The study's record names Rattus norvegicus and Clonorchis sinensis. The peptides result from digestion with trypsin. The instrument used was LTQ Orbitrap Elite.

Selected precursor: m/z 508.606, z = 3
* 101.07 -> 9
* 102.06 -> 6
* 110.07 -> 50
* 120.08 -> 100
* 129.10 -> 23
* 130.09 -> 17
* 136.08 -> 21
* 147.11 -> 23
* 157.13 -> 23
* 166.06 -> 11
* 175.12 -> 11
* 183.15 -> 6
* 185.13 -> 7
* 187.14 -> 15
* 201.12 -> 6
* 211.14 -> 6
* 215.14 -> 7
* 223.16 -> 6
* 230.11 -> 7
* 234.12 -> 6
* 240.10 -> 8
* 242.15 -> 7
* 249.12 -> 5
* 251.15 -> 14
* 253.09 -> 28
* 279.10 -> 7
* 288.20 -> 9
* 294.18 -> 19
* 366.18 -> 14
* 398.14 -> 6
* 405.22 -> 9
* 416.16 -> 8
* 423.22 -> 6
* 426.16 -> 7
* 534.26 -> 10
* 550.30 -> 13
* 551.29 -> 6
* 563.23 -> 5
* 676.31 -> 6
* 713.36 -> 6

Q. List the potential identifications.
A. ALIHDYFLQEFK (high)

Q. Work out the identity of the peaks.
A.
101.07  immonium Q
102.06  immonium E
110.07  immonium H
120.08  immonium F
129.10  y1-H2O
130.09  y1-NH3
136.08  immonium Y
147.11  y1
157.13  a2
185.13  b2
223.16  int(IH-CO)
242.15  int(LQ)
251.15  int(IH)
253.09  int(HD)
279.10  int(DY)
294.18  y2
366.18  int(IHD)
405.22  y3-H2O
416.16  int(HDY)
423.22  y3
426.16  int(DYF)
534.26  y4-NH3
550.30  b5
551.29  y4
563.23  int(HDYF)
713.36  b6

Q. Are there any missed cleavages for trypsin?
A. There are none.

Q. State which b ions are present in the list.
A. b2, b5 and b6.

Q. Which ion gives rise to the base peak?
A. The ion immonium F gives the peak at m/z 120.08; it corresponds to the immonium ion of phenylalanine.

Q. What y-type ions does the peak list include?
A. y1, y2, y3 and y4.